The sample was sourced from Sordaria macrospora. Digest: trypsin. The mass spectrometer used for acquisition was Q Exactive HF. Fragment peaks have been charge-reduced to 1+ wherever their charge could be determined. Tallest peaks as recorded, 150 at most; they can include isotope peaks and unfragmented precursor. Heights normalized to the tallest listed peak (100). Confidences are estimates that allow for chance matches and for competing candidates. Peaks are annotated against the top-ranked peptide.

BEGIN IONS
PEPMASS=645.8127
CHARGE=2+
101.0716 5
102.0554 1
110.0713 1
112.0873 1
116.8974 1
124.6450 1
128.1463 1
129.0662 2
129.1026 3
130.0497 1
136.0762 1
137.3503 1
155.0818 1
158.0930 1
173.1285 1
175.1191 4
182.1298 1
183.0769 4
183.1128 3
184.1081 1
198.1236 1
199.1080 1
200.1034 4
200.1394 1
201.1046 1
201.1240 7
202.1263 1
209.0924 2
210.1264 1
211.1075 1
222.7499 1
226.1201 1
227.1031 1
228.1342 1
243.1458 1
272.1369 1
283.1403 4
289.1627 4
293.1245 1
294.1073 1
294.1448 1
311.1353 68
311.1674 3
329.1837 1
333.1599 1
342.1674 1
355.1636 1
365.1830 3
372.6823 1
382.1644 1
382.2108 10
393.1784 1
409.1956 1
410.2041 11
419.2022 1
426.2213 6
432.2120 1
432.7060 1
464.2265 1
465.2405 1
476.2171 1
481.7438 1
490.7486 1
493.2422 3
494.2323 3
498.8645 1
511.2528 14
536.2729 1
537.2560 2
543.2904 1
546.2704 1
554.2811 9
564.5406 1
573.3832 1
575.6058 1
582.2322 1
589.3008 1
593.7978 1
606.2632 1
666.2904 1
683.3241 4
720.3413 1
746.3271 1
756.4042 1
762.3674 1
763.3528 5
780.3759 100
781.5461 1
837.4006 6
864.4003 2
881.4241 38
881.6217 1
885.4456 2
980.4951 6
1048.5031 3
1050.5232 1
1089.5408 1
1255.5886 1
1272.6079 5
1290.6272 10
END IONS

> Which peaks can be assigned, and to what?
imm. Q 101.0716
imm. E 102.0554
imm. H 110.0713
imm. R-17 112.0873
a2 155.0818
y1-17 158.0930
int. VT-28 173.1285
y1 175.1191
b2 183.0769
int. VT-18 183.1128
int. TP 199.1080
int. AQ 200.1034
int. QV-28 200.1394
int. AQ iso1 201.1046
int. VT 201.1240
int. VT iso1 202.1263
int. PE-18 209.0924
int. PE 227.1031
int. QV 228.1342
y2-17 272.1369
a3 283.1403
y2 289.1627
b3-18 293.1245
b3-17 294.1073
b3 311.1353
int. QVT 329.1837
y5-18^2 333.1599
y5^2 342.1674
int. PEQ 355.1636
a4 382.2108
b4-17 393.1784
y3-17 409.1956
b4 410.2041
y3 426.2213
y7-18^2 432.2120
y7-17^2 432.7060
y8-18^2 481.7438
y8^2 490.7486
b5-18 493.2422
b5 511.2528
y4-18 536.2729
y4-17 537.2560
y9-17^2 546.2704
y4 554.2811
int. PEQHN 606.2632
y5-17 666.2904
y5 683.3241
y6-18 762.3674
y6-17 763.3528
y6 780.3759
y7-17 864.4003
y7 881.4241
y8 980.4951
parent 1290.6272

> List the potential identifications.
  [-17.0265]-QAQVTPEQHNR (prob. 99%)

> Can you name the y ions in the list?
y1, y2, y3, y4, y5, y6, y7 and y8.

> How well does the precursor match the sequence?
Since the calculated m/z is 645.8129, the error works out to -0.3 ppm.

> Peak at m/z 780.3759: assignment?
The signal at m/z 780.3759 is annotated y6: the last 6 residues (PEQHNR), charge 1+.

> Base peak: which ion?
For m/z 780.3759, the assignment is y6: the last 6 residues (PEQHNR), charge 1+.